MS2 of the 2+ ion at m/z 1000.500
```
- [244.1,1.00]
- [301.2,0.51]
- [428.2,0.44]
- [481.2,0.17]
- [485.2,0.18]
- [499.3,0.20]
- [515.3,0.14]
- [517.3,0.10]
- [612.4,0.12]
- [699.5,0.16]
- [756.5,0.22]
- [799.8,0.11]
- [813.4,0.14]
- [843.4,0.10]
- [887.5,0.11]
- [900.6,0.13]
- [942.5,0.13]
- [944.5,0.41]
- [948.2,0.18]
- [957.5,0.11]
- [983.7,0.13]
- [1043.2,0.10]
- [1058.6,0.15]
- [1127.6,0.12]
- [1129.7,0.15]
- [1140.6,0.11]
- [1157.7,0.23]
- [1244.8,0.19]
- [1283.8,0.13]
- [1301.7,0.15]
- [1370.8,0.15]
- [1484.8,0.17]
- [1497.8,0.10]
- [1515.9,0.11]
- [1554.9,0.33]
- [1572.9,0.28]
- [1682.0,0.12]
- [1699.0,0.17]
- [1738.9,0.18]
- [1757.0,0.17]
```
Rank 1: SITGSALKE[Carbamidomethyl]GGVSGPSSPSPQ
Confidence: 55%
Next best: SITGSALK[Carbamidomethyl]EGGVSGPSSPSPQ - 20%; other - 25%
Measured neutral mass: 1998.985 Da
Assigned peaks for the first candidate:
y2 244.1
y4 428.2
y5 515.3
y7 699.5
y8 756.5
y9 843.4
y10 942.5
y14 1370.8
y16 1554.9
y18 1699.0
y19++ 900.6
b6 517.3
b9 944.5
b11 1058.6
b12 1157.7
b13 1244.8
b14 1301.7
b17 1572.9
b19 1757.0
y18-NH3 1682.0
y20-H2O++ 948.2
b6-H2O 499.3
b7-H2O 612.4
b10-H2O 983.7
b14-H2O 1283.8
b19-H2O 1738.9
a12 1129.7

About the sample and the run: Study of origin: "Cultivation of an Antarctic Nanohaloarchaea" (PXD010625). The study cultivates the Antarctic nanohaloarchaeon Candidatus Nanohaloarchaeum antarcticus and shows it depends on the haloarchaeal host Halorubrum lacusprofundi. Proteomics of an enrichment co-culture rich in the nanohaloarchaeon assessed its metabolic pathways and the very large SPEARE protein. Protein from one culture was separated by gel electrophoresis into molecular-weight slices, and each slice was analysed. Recorded for this sample: run type: fraction series; organism: Candidatus Nanohaloarchaeum antarcticus with Halorubrum lacusprofundi (enrichment co-culture); material: cells (whole cell protein extract); extract: SDS-PAGE gel slice, in-gel trypsin digest; fraction: gel slice 95-175 kDa. The protease used was trypsin. The experiment used Orbitrap Fusion Lumos as its mass spectrometer. Expect fragment mass errors of up to 0.5 m/z.